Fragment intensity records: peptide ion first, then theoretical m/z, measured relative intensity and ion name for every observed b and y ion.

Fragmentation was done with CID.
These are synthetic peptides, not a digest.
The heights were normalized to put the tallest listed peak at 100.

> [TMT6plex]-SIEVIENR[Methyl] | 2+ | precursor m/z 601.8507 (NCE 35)
189.135 , 12 "y1";
303.178 , 53 "y2";
317.202 , 28 "b1";
322.690 , 8 "y5(2+)";
430.286 , 20 "b2";
432.220 , 10 "y3";
545.304 , 19 "y4";
559.329 , 68 "b3";
644.373 , 42 "y5";
658.397 , 70 "b4";
771.481 , 61 "b5";
773.415 , 39 "y6";
886.499 , 32 "y7";
900.524 , 100 "b6";
1014.567 , 36 "b7"

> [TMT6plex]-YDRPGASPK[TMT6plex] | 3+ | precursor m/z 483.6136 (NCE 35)
188.642 , 4 "y1(2+)";
237.168 , 15 "y2(2+)";
280.684 , 9 "y3(2+)";
332.684 , 49 "b3(2+)";
344.713 , 2 "y5(2+)";
376.276 , 43 "y1";
381.211 , 6 "b4(2+)";
393.234 , 17 "b1";
409.722 , 9 "b5(2+)";
445.240 , 15 "b6(2+)";
471.290 , 75 "y7(2+)";
473.328 , 100 "y2";
488.756 , 2 "b7(2+)";
508.260 , 32 "b2";
528.804 , 9 "y8(2+)";
537.282 , 9 "b8(2+)";
560.361 , 17 "y3";
631.398 , 13 "y4";
664.362 , 6 "b3";
688.419 , 6 "y5";
785.472 , 21 "y6";
889.473 , 2 "b6"

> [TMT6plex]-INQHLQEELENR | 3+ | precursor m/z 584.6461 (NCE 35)
289.162 , 32 "y2";
330.669 , 6 "y5(2+)";
343.254 , 8 "b1";
361.711 , 100 "b4(2+)";
418.204 , 57 "y3";
457.297 , 15 "b2";
459.220 , 2 "y7(2+)";
482.282 , 51 "b6(2+)";
515.762 , 11 "y8(2+)";
531.289 , 23 "y4";
546.804 , 34 "b7(2+)";
611.325 , 49 "b8(2+)";
660.331 , 26 "y5";
667.867 , 26 "b9(2+)";
705.342 , 6 "y11(2+)";
722.415 , 53 "b4";
732.388 , 55 "b10(2+)";
789.374 , 70 "y6";
835.499 , 13 "b5";
917.432 , 72 "y7";
963.557 , 2 "b6";
1030.516 , 30 "y8"

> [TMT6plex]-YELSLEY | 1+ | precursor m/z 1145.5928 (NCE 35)
393.234 , 5 "b1";
522.276 , 23 "b2";
635.360 , 22 "b3";
722.392 , 36 "b4";
835.476 , 32 "b5";
964.519 , 100 "b6"

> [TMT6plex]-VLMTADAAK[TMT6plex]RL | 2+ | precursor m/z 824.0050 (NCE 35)
329.239 , 17 "b1";
394.271 , 9 "y5(2+)";
442.323 , 20 "b2";
451.785 , 1 "y6(2+)";
487.303 , 1 "y7(2+)";
537.827 , 1 "y8(2+)";
573.363 , 16 "b3";
603.347 , 3 "y9(2+)";
645.461 , 4 "y3";
659.889 , 7 "y10(2+)";
674.411 , 16 "b4";
680.407 , 5 "b9(2+)";
716.498 , 5 "y4";
745.448 , 26 "b5";
758.458 , 64 "b10(2+)";
787.535 , 100 "y5";
860.475 , 90 "b6";
902.562 , 11 "y6";
931.512 , 5 "b7";
973.599 , 10 "y7";
1002.549 , 3 "b8";
1074.647 , 19 "y8";
1205.687 , 17 "y9";
1318.771 , 27 "y10";
1359.807 , 3 "b9"

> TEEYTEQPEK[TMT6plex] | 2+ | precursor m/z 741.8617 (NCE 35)
360.140 , 3 "b3";
376.276 , 6 "y1";
505.318 , 4 "y2";
523.203 , 5 "b4";
562.295 , 3 "y7(2+)";
602.371 , 100 "y3";
624.251 , 4 "b5";
626.817 , 6 "y8(2+)";
691.338 , 1 "y9(2+)";
730.430 , 14 "y4";
753.294 , 5 "b6";
859.472 , 10 "y5";
881.352 , 29 "b7";
960.520 , 13 "y6";
1107.448 , 2 "b9";
1123.583 , 3 "y7"

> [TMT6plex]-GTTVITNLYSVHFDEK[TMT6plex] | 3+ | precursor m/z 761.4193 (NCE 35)
287.192 , 2 "b1";
376.276 , 67 "y1";
388.239 , 2 "b2";
452.740 , 48 "y5(2+)";
489.287 , 17 "b3";
502.274 , 2 "y6(2+)";
505.318 , 64 "y2";
545.790 , 29 "y7(2+)";
588.355 , 40 "b4";
620.345 , 69 "y3";
627.322 , 12 "y8(2+)";
683.864 , 7 "y9(2+)";
701.440 , 38 "b5";
740.885 , 60 "y10(2+)";
767.414 , 45 "y4";
791.409 , 2 "y11(2+)";
802.487 , 21 "b6";
831.956 , 12 "b13(2+)";
847.951 , 7 "y12(2+)";
889.470 , 21 "b14(2+)";
897.485 , 14 "y13(2+)";
904.473 , 100 "y5";
916.530 , 38 "b7";
948.009 , 2 "y14(2+)";
953.991 , 36 "b15(2+)";
998.533 , 7 "y15(2+)";
1003.541 , 12 "y6";
1029.614 , 26 "b8";
1090.573 , 29 "y7";
1192.677 , 21 "b9";
1253.636 , 10 "y8";
1279.710 , 10 "b10";
1366.720 , 10 "y9";
1378.778 , 17 "b11"

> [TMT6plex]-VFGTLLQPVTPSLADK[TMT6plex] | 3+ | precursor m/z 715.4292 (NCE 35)
281.674 , 1 "y3(2+)";
329.239 , 3 "b1";
376.276 , 25 "y1";
381.732 , 2 "y5(2+)";
430.258 , 2 "y6(2+)";
476.307 , 1 "b2";
480.782 , 23 "y7(2+)";
491.303 , 26 "y2";
533.328 , 2 "b3";
562.340 , 42 "y3";
578.842 , 95 "y9(2+)";
634.376 , 15 "b4";
675.424 , 11 "y4";
699.414 , 5 "y11(2+)";
747.460 , 30 "b5";
755.956 , 1 "y12(2+)";
762.456 , 5 "y5";
806.480 , 2 "y13(2+)";
859.509 , 79 "y6";
860.544 , 42 "b6";
960.556 , 24 "y7";
988.603 , 100 "b7";
1059.625 , 2 "y8";
1156.677 , 27 "y9";
1184.724 , 9 "b9";
1284.736 , 1 "y10";
1285.772 , 18 "b10"

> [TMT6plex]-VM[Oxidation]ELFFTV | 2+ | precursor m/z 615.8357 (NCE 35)
219.134 , 33 "y2";
366.202 , 29 "y3";
513.271 , 12 "y4";
718.401 , 25 "b4";
865.469 , 83 "b5";
1012.538 , 100 "b6"

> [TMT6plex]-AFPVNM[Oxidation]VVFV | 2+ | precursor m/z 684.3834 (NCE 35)
265.155 , 48 "y2";
364.223 , 9 "y3";
448.276 , 22 "b2";
463.292 , 4 "y4";
610.327 , 9 "y5";
644.397 , 30 "b4";
724.370 , 4 "y6";
905.475 , 17 "b6";
920.491 , 13 "y8";
1004.544 , 26 "b7";
1103.612 , 100 "b8"

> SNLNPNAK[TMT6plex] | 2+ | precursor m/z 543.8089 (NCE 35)
202.082 , 13 "b2";
315.166 , 13 "b3";
329.708 , 12 "y4(2+)";
376.276 , 21 "y1";
386.729 , 17 "y5(2+)";
429.209 , 51 "b4";
443.271 , 11 "y6(2+)";
447.313 , 4 "y2";
500.293 , 4 "y7(2+)";
526.262 , 20 "b5";
561.356 , 4 "y3";
640.305 , 2 "b6";
658.409 , 100 "y4";
711.342 , 6 "b7";
772.451 , 16 "y5";
885.536 , 2 "y6"

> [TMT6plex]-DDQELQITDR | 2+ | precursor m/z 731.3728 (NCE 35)
290.146 , 3 "y2";
345.197 , 71 "b1";
391.194 , 6 "y3";
460.224 , 100 "b2";
504.278 , 6 "y4";
588.283 , 11 "b3";
632.336 , 9 "y5";
717.325 , 46 "b4";
745.420 , 29 "y6";
830.409 , 17 "b5";
874.463 , 9 "y7";
958.468 , 37 "b6";
1002.521 , 69 "y8";
1071.552 , 23 "b7";
1117.548 , 60 "y9";
1172.600 , 3 "b8";
1287.627 , 74 "b9"

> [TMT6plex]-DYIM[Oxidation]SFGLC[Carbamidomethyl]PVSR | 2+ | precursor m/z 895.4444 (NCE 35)
345.197 , 20 "b1";
361.219 , 3 "y3";
458.272 , 11 "y4";
468.242 , 6 "y8(2+)";
508.260 , 12 "b2";
618.303 , 10 "y5";
621.345 , 19 "b3";
731.387 , 4 "y6";
768.380 , 8 "b4";
788.408 , 23 "y7";
855.412 , 100 "b5";
935.477 , 8 "y8";
1002.480 , 6 "b6";
1022.509 , 15 "y9";
1059.502 , 6 "b7";
1169.544 , 7 "y10";
1172.586 , 8 "b8";
1282.628 , 4 "y11";
1332.617 , 8 "b9";
1429.669 , 2 "b10";
1445.692 , 13 "y12";
1528.738 , 1 "b11";
1615.770 , 4 "b12"